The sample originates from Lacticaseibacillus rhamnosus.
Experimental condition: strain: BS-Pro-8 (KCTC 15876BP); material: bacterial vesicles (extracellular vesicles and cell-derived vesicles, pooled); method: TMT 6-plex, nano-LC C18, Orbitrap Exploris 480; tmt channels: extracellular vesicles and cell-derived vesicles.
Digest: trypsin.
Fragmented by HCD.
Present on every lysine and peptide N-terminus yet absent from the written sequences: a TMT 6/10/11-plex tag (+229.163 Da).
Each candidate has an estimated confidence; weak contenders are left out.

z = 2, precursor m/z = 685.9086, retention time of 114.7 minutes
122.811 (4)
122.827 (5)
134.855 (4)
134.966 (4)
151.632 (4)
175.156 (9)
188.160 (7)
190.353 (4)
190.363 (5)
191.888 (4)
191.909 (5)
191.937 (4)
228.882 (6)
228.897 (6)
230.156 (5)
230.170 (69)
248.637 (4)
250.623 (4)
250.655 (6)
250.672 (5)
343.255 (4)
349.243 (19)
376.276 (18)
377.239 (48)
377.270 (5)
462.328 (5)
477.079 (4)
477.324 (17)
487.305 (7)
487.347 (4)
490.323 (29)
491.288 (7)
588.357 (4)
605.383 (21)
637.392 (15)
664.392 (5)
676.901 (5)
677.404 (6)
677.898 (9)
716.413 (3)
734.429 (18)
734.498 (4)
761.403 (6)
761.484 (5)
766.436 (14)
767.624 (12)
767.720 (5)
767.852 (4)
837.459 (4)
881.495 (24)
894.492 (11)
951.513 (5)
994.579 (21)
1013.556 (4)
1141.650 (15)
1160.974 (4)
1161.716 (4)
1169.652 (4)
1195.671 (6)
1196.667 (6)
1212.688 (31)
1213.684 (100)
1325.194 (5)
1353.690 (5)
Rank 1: FLFEQTK
Conf.: very strong, 99%
Modified residues: only the fixed ones
Calculated mass: 1369.8011 Da
Precursor error: +1.1 ppm
Backbone bonds with an ion: 6 of 6
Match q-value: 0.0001
Protein match: Ribonuclease J (rnj, A0A853J2T1)
Position in protein: 534-540
Protein's organism: Lacticaseibacillus rhamnosus
Residues whose order the peaks leave open: none
Ion assignments: 376.276 = y(1), 477.324 = y(2), 605.383 = y(3), 734.429 = y(4), 881.495 = y(5), 994.579 = y(6), 377.239 = b(1), 490.323 = b(2), 637.392 = b(3), 766.436 = b(4), 894.492 = b(5), 588.357 = y(3)-NH3, 716.413 = y(4)-H2O, 349.243 = a(1), 462.328 = a(2), 676.901 = precursor-H2O^2, 230.170 = whole tag, 677.404 = precursor-H2O^2 13C